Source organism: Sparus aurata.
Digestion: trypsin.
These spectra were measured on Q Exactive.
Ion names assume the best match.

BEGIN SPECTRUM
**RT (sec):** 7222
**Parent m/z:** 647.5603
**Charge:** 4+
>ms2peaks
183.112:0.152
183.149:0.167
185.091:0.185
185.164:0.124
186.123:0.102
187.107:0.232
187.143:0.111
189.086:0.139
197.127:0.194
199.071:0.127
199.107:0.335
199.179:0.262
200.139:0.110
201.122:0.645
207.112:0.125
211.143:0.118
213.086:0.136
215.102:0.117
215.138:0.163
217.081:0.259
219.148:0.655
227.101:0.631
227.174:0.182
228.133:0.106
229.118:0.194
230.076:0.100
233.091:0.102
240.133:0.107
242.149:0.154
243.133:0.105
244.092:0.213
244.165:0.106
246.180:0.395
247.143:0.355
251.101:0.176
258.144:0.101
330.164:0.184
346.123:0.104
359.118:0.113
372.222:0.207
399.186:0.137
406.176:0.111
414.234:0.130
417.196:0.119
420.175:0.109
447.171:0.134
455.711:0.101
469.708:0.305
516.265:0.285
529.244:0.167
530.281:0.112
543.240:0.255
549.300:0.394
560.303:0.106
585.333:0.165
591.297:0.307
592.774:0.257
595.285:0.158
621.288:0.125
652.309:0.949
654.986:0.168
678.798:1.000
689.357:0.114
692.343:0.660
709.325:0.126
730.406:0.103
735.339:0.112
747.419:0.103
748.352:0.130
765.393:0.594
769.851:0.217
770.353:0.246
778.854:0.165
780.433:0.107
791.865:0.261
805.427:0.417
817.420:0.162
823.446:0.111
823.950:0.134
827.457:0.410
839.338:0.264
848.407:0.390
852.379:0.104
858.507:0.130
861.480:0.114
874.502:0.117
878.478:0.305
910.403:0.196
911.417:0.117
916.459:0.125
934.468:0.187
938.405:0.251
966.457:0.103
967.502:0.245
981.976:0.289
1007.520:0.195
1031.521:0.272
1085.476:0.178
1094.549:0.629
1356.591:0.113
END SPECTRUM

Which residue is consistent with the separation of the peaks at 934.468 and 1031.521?
Measured gap 97.053 versus residue mass 97.053: a match to proline (P).

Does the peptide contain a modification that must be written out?
None.

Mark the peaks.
[(246.180, "y2+"), (591.297, "y5+"), (692.343, "y6+"), (805.427, "y7+"), (934.468, "y8+"), (1031.521, "y9+"), (516.265, "y9++"), (217.081, "b2+"), (839.338, "b7+"), (420.175, "b7++"), (938.405, "b8+"), (469.708, "b8++"), (1085.476, "b9+"), (543.240, "b9++"), (592.774, "b10++"), (621.288, "b11++"), (1356.591, "b12+"), (678.798, "b12++"), (735.339, "b13++"), (778.854, "b14++"), (916.459, "y8-H2O+"), (199.071, "b2-H2O+"), (769.851, "b14-H2O++"), (189.086, "a2+"), (346.123, "internal-TED"), (447.171, "internal-TTED"), (770.353, "b14-H2O++ isotope")]

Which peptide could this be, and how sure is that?
DTSNHFHVFVGDLSPEITTEDVK (high)